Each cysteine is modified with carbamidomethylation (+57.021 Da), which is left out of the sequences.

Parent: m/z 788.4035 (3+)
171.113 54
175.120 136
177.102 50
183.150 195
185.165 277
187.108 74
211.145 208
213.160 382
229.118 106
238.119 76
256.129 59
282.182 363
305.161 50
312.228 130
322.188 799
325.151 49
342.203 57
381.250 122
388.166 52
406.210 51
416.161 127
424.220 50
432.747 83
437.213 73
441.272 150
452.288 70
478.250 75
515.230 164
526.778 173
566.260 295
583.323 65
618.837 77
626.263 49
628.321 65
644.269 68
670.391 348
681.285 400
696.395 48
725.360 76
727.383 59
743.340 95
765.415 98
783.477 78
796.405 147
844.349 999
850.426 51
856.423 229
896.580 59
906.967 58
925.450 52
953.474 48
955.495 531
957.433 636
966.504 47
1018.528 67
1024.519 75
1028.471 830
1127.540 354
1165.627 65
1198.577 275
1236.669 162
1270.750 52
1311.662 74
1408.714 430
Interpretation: LVVEPSACVPLAVALYDEDFR - 99%
Modifications: only the fixed ones | Theoretical neutral mass: 2362.1879 Da | Precursor error: +0.3 ppm | Matched intensity: 78% | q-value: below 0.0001 | Source protein: Tryptophan synthase beta chain-like PALP domain-containing protein (FUG_LOCUS35182, A0A2H3FTP3) | Location: 345-365 | Order taken from the database: L1-V2, P5-A7
Ions assigned: 171.113 [int. AV], 175.120 [y1], 183.150 [int. PL-CO], 185.165 [a2], 211.145 [int. PL], 213.160 [b2], 229.118 [int. VE], 238.119 [int. PSA-H2O], 256.129 [int. PSA], 282.182 [int. PLA], 305.161 [y2-NH3], 312.228 [b3], 322.188 [y2], 381.250 [int. VPLA], 416.161 [int. PSAC], 437.213 [y3], 441.272 [b4], 452.288 [int. PLAVA], 515.230 [int. PSACV], 566.260 [y4], 681.285 [y5], 696.395 [b7], 844.349 [y6], 856.423 [b8], 955.495 [b9], 957.433 [y7], 1028.471 [y8], 1127.540 [y9], 1165.627 [b11], 1198.577 [y10], 1236.669 [b12], 1311.662 [y11], 1408.714 [y12]

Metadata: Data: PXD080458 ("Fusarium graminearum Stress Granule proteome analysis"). The biological source of the sample is Fusarium graminearum. Conditions of this sample: extract: stress granule-enriched fraction. Protein cleavage by trypsin. Acquired on Q Exactive.